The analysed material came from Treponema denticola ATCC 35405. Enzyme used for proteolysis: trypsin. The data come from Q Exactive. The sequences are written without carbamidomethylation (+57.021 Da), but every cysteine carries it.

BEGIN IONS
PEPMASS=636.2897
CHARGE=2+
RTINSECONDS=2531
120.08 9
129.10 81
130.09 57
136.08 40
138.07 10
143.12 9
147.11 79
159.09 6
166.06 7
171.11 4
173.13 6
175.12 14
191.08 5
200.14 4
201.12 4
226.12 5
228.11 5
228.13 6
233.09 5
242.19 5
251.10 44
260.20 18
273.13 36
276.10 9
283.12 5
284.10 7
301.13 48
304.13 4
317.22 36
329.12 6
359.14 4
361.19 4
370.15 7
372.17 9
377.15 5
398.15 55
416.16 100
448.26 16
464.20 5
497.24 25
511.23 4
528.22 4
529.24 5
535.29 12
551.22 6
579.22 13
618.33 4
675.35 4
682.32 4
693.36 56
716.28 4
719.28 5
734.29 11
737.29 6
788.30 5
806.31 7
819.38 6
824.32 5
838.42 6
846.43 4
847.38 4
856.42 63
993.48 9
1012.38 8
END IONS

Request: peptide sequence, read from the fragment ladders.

The precursor's neutral mass is 1270.565 Da, given m/z 636.2897 and charge 2+.

With water plus a proton (19.018) as the starting point, the y ladder from the C-terminus reads:
y1 147.11: +128.09 = K
y2 260.20: +113.09 = L/I
y3 317.22: +57.02 = G
y4 448.26: +131.04 = M
y5 535.29: +87.03 = S
y7 693.36: +158.07 = a gap that could be A + S, or G + T
y8 856.42: +163.06 = Y
y9 993.48: +137.06 = H
From the final y ion to the whole peptide (MH+): 278.09 = a gap that could be D + Y, or F + M, or M + M(+15.99)

b ladder (N-terminus first), start = proton (1.007):
b ion 416.16: +415.15 = a stretch that the mass alone does not identify
b ion 579.22: +163.06 = Y
b ion 737.29: +158.07 = a gap that could be A + S, or G + T
b ion 824.32: +87.03 = S
b ion 1012.38: +188.06 = a gap that could be G + M, or S + T
From the last b ion to the whole peptide (MH+, less water): 241.18 = a gap that could be K + L/I

Putting the steps together: (278.09 Da)HY(158.07 Da)SMGLK. This is not a full sequence. Mass does not tell L from I, so L stands for either.

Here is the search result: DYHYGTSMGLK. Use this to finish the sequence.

DY weighs 278.090, for the gap of 278.09.
GT weighs 158.069, for the gap of 158.07.
Total: 1270.565 Da calculated, 1270.565 Da from the precursor.

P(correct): 99%
Assignments: 416.16 = b3, 129.10 = y1-H2O, 147.11 = y1, 856.42 = y8, 130.09 = y1-NH3, 693.36 = y7, 398.15 = b3-H2O, 301.13 = internal YH, 251.10 = a2, 136.08 = Imm-Y, 317.22 = y3, 273.13 = internal YH-CO, 497.24 = y9++, 260.20 = y2, 448.26 = y4, 579.22 = b4, 535.29 = y5, 143.12 = internal GL-CO, 276.10 = internal SMG, 993.48 = y9, 1012.38 = b9, 806.31 = b7-H2O, 737.29 = b6, 551.22 = a4, 838.42 = y8-H2O, 824.32 = b7, 719.28 = b6-H2O, 242.19 = y2-H2O, 377.15 = internal GTSM, 171.11 = internal GL, 675.35 = y7-H2O